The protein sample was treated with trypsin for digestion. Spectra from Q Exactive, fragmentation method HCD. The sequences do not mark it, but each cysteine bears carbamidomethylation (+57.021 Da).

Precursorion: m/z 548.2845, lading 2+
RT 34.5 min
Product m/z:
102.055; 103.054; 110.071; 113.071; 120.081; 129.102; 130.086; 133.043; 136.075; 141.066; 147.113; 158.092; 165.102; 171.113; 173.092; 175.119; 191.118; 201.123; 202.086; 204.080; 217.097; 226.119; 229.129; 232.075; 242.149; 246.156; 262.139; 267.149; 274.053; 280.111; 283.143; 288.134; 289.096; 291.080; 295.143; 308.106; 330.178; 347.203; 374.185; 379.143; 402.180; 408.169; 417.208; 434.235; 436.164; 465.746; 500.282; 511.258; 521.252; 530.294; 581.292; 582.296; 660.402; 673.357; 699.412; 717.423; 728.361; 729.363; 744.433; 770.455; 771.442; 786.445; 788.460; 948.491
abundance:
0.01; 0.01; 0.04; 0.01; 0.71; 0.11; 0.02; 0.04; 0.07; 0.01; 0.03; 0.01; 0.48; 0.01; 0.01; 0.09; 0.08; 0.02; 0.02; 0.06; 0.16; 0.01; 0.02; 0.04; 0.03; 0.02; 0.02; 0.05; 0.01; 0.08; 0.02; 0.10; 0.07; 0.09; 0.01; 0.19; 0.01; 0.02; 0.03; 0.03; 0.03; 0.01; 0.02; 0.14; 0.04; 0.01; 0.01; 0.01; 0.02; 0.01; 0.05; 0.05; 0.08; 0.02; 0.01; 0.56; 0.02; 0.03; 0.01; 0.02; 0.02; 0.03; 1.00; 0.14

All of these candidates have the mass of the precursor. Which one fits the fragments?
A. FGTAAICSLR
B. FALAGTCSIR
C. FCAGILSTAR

C, namely FCAGILSTAR.

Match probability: 99%
Annotated peaks:
m/z 175.119: y1
m/z 246.156: y2
m/z 347.203: y3
m/z 434.235: y4
m/z 660.402: y6
m/z 717.423: y7
m/z 788.460: y8
m/z 948.491: y9
m/z 308.106: b2
m/z 379.143: b3
m/z 436.164: b4
m/z 158.092: y1-NH3
m/z 229.129: y2-NH3
m/z 330.178: y3-NH3
m/z 417.208: y4-NH3
m/z 530.294: y5-NH3
m/z 699.412: y7-H2O
m/z 770.455: y8-H2O
m/z 771.442: y8-NH3
m/z 465.746: y9-H2O++
m/z 280.111: a2
m/z 408.169: a4
m/z 171.113: int. GI
m/z 173.092: int. TA
m/z 201.123: int. LS
m/z 204.080: int. CA-CO
m/z 232.075: int. CA
m/z 242.149: int. AGI
m/z 289.096: int. CAG
m/z 402.180: int. CAGI
m/z 120.081: F immonium
m/z 133.043: C(cam) immonium